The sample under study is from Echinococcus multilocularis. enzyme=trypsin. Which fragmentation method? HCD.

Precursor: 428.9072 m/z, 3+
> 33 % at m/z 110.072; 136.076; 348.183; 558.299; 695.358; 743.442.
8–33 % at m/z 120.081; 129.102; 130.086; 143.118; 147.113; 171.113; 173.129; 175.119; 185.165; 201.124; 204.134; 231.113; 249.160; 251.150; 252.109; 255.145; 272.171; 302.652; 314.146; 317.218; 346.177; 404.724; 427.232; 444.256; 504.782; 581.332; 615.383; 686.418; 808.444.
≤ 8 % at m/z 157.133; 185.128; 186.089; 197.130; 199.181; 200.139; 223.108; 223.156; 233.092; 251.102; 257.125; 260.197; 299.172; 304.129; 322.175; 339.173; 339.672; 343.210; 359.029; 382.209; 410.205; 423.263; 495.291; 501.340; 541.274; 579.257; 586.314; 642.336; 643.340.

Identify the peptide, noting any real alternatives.
IYSLLHNTAPR
Estimated confidence: 0.99

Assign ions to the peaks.
- 175.119: y1
- 272.171: y2
- 343.210: y3
- 444.256: y4
- 558.299: y5
- 695.358: y6
- 348.183: y6(2+)
- 808.444: y7
- 404.724: y7(2+)
- 504.782: y9(2+)
- 586.314: y10(2+)
- 255.145: y2-17
- 427.232: y4-17
- 541.274: y5-17
- 339.672: y6-17(2+)
- 346.177: b3-18
- 249.160: a2
- 173.129: internal-SL-28
- 201.124: internal-SL
- 223.108: internal-YS-28
- 223.156: internal-LH-28
- 233.092: internal-YS-18
- 251.102: internal-YS
- 251.150: internal-LH
- 252.109: internal-HN
- 110.072: Imm-H
- 136.076: Imm-Y

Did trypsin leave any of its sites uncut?
It has none.

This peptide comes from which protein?
deoxyribose-phosphate aldolase (EmuJ_000162000, A0A087W010), residues 308 to 318.